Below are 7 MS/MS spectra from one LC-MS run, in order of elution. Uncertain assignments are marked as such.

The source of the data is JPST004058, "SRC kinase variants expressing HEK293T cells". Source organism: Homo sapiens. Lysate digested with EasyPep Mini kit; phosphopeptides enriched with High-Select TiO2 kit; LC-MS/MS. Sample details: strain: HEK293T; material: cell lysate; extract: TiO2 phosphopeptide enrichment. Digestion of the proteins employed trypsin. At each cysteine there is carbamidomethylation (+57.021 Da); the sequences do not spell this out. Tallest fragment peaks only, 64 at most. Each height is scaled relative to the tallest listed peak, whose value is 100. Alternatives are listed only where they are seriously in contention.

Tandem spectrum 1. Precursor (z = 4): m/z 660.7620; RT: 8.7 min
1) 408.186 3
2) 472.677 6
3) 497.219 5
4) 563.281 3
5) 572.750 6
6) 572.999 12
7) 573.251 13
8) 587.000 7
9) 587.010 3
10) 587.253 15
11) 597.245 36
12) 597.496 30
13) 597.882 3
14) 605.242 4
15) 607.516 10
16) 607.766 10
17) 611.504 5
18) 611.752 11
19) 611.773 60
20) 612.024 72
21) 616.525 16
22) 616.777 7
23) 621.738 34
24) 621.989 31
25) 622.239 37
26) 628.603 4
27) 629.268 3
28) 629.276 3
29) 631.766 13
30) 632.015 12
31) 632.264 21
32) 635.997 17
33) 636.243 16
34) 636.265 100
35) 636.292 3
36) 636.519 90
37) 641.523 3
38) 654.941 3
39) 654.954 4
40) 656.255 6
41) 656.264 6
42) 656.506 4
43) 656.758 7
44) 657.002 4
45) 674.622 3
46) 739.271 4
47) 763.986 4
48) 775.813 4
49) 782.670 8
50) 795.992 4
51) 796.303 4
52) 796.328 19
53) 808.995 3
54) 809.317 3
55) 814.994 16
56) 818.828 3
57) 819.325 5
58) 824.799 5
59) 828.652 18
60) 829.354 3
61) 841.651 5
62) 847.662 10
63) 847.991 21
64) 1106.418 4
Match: VGPGNHGTEGSGGERHS(+79.97)DTDS(+79.97)DRR
Confidence: very low
Could also be: VGPGNHGTEGS(+79.97)GGERHSDTDS(+79.97)DRR (very low); VGPGNHGTEGSGGERHS(+79.97)DT(+79.97)DSDRR (very low); VGPGNHGTEGS(+79.97)GGERHSDT(+79.97)DSDRR (very low)
Same sequence; the site is what is uncertain.
Ions assigned (first sequence):
636.265,p-98^4
636.519,p-98^4 isotope
622.239,y22^4 2nd isotope
621.738,y22^4
621.989,y22^4 isotope
847.991,y23^3 isotope
828.652,y22^3
635.997,y23^4
636.243,y23^4 isotope
847.662,y23^3
656.758,p-17^4 isotope
656.255,p-18^4
472.677,y7^2
497.219,b11^2
819.325,y14-98^2 isotope
656.506,p-17^4
1106.418,b22-98^2
796.303,y21^3
739.271,y19^3
818.828,y14-98^2
597.882,y15^3
408.186,b5-17

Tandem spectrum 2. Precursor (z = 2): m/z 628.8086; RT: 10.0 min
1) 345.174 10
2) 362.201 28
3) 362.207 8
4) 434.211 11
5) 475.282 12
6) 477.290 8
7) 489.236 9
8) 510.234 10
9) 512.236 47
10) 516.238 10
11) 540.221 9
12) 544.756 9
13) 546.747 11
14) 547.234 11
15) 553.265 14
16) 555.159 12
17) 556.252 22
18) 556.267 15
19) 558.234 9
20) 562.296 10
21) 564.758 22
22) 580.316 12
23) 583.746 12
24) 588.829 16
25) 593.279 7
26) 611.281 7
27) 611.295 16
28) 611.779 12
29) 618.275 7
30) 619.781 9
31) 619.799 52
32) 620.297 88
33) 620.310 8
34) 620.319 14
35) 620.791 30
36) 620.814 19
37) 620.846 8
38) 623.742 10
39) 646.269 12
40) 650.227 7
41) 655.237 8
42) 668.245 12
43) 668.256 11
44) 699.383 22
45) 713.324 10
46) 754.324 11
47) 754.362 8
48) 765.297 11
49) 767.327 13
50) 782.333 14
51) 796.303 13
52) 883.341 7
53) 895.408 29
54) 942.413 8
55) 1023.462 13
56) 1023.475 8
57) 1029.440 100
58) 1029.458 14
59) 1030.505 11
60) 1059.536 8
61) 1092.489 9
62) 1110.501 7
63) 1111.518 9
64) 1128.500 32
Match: KVSY(+79.97)SHIQSK
Confidence: high
Modified residues: phosphorylation on Y4; Matched intensity: 57%; Backbone bonds with an ion: 8 of 9; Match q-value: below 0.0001; Species: Homo sapiens
Ions assigned:
1029.440,y8
620.297,p-17^2
619.799,p-18^2
512.236,b8^2
1128.500,y9
895.408,b7
362.201,y3
556.252,y9-17^2
699.383,y6
564.758,y9^2
782.333,b6
1023.462,b8
475.282,y4
555.159,int. SY(+79.97)SH
547.234,b9-17^2
765.297,b6-17
546.747,b9-18^2
754.324,a6
345.174,y3-17
1092.489,b9-18
558.234,b4
540.221,b4-18
942.413,y7
1110.501,b9

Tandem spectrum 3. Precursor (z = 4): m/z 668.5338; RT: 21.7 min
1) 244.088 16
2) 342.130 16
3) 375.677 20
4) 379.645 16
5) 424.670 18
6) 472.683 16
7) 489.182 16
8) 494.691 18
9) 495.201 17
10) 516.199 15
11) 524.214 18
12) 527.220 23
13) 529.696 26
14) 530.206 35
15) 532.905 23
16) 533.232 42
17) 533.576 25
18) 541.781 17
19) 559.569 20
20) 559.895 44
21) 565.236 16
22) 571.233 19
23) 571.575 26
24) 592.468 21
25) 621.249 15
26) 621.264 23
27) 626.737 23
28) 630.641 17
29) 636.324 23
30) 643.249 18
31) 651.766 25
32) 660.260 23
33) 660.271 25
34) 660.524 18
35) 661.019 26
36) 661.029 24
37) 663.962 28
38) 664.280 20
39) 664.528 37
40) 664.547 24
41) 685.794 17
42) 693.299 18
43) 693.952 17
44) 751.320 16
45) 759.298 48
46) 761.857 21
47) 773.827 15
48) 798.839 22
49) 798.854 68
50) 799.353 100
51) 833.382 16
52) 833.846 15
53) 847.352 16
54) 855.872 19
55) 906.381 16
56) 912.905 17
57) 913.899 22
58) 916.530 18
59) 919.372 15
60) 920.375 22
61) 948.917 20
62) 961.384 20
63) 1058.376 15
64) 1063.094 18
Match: Y(+79.97)RTTSSANNPNLMYQDECDRR
Confidence: low
Could also be: YRTTS(+79.97)SANNPNLMYQDECDRR (very low); YRTTSS(+79.97)ANNPNLMYQDECDRR (very low); YRTT(+79.97)SSANNPNLMYQDECDRR (very low)
Same sequence; the site is what is uncertain.
Ions assigned (first sequence):
799.353,y12^2 isotope
798.854,y12^2
664.528,p-17^4 isotope
529.696,b9-17^2
532.905,y12^3
664.280,p-17^4
961.384,b8
571.233,y8^2
855.872,y13^2
693.299,y10^2
912.905,y14^2
379.645,b6-18^2
472.683,b8-17^2
847.352,b14^2
1058.376,b9-17

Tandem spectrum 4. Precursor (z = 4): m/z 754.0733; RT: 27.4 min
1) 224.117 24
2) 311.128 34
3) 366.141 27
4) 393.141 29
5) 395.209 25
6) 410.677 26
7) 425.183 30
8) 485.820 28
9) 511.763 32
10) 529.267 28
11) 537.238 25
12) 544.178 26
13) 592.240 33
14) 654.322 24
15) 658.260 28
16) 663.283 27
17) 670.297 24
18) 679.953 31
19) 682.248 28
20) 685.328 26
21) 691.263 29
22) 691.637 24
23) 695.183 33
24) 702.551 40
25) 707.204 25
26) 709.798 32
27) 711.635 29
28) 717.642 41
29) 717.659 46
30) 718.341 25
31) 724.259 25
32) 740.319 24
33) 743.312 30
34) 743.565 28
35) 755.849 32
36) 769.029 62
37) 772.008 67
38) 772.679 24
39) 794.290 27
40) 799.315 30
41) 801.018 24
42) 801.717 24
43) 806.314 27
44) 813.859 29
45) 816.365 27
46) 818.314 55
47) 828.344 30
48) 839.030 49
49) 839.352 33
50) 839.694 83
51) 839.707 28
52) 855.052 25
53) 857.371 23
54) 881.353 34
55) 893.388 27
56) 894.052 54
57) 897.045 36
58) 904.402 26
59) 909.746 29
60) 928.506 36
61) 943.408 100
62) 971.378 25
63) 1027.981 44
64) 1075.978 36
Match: GMFYNSY(+79.97)PQQDGKSDGTETSTNLHQK
Confidence: very low
Could also be: GMFYNSYPQQDGKS(+79.97)DGTETSTNLHQK (very low); GMFY(+79.97)NSYPQQDGKSDGTETSTNLHQK (very low); GMFYNSYPQQDGKSDGT(+79.97)ETSTNLHQK (very low)
Same sequence; the site is what is uncertain.
Ions assigned (first sequence):
772.008,y20^3
839.030,y22^3
529.267,y9^2
893.388,y23^3
395.209,y3-17
670.297,y23^4
801.018,y21^3

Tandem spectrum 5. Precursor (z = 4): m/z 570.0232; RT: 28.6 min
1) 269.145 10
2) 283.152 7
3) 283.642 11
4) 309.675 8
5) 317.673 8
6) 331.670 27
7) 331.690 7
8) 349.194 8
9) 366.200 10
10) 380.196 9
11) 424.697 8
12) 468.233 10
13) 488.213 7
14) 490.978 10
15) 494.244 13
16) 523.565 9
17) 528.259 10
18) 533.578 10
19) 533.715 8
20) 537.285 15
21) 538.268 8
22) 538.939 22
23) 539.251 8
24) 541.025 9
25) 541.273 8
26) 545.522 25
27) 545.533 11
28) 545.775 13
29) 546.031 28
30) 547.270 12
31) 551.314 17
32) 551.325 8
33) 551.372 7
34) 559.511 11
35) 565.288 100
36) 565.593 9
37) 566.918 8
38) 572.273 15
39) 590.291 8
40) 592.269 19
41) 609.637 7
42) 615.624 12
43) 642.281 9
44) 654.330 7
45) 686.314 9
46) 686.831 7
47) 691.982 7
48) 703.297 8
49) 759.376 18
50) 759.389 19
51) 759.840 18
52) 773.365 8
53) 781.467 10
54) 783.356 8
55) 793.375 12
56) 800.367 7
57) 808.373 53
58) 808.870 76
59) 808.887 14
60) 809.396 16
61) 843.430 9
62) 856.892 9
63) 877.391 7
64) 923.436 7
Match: HRAEAPPLEREDSGT(+79.97)FSLGK
Confidence: low
Could also be: HRAEAPPLEREDS(+79.97)GTFSLGK (very low); HRAEAPPLEREDSGTFS(+79.97)LGK (very low)
Same sequence; the site is what is uncertain.
Species: Homo sapiens
Ions assigned (first sequence):
565.288,b5
808.870,y14^2 isotope
808.373,y14^2
331.670,b6^2
759.389,b7
759.376,y14-98^2
759.840,y13^2
551.314,y5
537.285,a5
494.244,b4
547.270,b5-18
545.533,p-98^4
856.892,y15^2
380.196,b7^2
843.430,y16-98^2
773.365,b14^2
703.297,y12^2
539.251,y14^3
691.982,b18^3

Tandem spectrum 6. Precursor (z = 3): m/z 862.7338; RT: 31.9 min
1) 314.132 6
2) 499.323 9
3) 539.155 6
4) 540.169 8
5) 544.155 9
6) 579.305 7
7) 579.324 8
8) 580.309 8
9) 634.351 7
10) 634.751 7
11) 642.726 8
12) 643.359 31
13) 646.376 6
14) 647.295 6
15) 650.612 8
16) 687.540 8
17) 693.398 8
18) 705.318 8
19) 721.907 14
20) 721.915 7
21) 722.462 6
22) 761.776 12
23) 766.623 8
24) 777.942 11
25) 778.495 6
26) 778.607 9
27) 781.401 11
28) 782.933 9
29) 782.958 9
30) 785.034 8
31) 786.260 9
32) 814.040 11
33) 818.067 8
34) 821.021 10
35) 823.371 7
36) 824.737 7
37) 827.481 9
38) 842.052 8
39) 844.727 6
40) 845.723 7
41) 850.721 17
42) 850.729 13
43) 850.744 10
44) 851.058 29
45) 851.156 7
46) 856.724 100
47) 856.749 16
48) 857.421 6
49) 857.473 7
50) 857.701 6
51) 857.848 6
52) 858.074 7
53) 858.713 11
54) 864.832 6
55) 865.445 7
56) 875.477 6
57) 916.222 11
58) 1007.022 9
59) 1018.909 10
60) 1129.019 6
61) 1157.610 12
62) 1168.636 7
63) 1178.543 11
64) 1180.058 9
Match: ETTY(+79.97)Y(+79.97)DVLGVKPNATQEELKK
Confidence: medium
Could also be: ETT(+79.97)YY(+79.97)DVLGVKPNATQEELKK (very low); ETT(+79.97)Y(+79.97)YDVLGVKPNATQEELKK (very low)
Same sequence; the site is what is uncertain.
Species: Homo sapiens
Ions assigned (first sequence):
856.724,p-18^3
643.359,y11^2
1157.610,y10
1178.543,y19^2
777.942,y14^2
499.323,y4-18
827.481,y15^2
579.305,y10^2
634.351,y11-18^2
857.473,y7-18
314.132,b3-18
646.376,y5
875.477,y7

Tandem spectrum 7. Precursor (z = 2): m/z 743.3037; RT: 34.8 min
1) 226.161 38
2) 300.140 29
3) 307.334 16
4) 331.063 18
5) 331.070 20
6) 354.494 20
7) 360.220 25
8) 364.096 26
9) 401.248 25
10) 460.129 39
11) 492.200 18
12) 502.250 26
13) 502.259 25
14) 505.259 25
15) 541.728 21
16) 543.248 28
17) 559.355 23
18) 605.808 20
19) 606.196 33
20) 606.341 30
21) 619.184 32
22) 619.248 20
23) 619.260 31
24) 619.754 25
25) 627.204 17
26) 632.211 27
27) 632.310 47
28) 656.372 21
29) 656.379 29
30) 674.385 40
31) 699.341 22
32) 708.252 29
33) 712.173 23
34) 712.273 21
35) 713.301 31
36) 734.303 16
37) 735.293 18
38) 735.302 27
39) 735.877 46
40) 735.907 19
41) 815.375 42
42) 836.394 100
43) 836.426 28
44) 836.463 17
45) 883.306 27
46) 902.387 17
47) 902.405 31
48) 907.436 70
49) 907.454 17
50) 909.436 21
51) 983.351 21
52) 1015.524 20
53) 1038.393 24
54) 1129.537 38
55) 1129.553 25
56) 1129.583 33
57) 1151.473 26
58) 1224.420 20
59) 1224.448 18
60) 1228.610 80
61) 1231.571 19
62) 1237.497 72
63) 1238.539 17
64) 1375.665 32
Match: TFSY(+79.97)AGFEMQPK
Confidence: medium
Could also be: TFS(+79.97)YAGFEMQPK (very low)
Same sequence; the site is what is uncertain.
Species: Homo sapiens
Ions assigned (first sequence):
836.394,y7
1237.497,y10
907.436,y8
632.310,y5
632.211,b5-18
619.754,y10^2 isotope
983.351,b8
619.248,y10^2
1224.448,b10-18
734.303,p-18^2